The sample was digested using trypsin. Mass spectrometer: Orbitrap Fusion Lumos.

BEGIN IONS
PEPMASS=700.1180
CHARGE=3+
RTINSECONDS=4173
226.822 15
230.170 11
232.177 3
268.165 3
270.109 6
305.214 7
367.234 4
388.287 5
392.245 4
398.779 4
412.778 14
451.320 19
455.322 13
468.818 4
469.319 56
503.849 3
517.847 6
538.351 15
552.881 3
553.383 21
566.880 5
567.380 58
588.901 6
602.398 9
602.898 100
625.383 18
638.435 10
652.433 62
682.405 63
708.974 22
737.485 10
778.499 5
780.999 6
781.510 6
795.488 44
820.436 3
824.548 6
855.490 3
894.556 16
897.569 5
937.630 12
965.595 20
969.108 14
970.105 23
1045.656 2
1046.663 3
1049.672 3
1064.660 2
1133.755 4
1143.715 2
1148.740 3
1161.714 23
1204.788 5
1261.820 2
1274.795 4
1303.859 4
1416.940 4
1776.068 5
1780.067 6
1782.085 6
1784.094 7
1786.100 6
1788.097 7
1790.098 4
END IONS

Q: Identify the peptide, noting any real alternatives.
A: (+304.21)-SK(+304.21)LPVAVLGSSK(+304.21) (confidence 99%)

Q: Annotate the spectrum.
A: 602.90: b(6)++ | 682.41: y(4) | 652.43: b(7)++ | 567.38: b(5)++ | 469.32: b(3)++ | 795.49: y(5) | 1161.71: y(9) | 708.97: b(8)++ | 965.60: y(7) | 451.32: y(1) | 625.38: y(3) | 894.56: y(6) | 538.35: y(2) | 412.78: b(2)++ | 937.63: b(3) | 737.49: b(9)++ | 305.21: cleaved tag | 824.55: b(2) | 517.85: b(4)++ | 781.00: b(10)++ | 1204.79: b(6) | 1303.86: b(7) | 392.25: b(1) | 367.23: PVAV internal | 1274.80: y(10) | 1416.94: b(8) | 1133.76: b(5) | 1049.67: precursor++ | 268.17: PVA internal | 1064.66: y(8)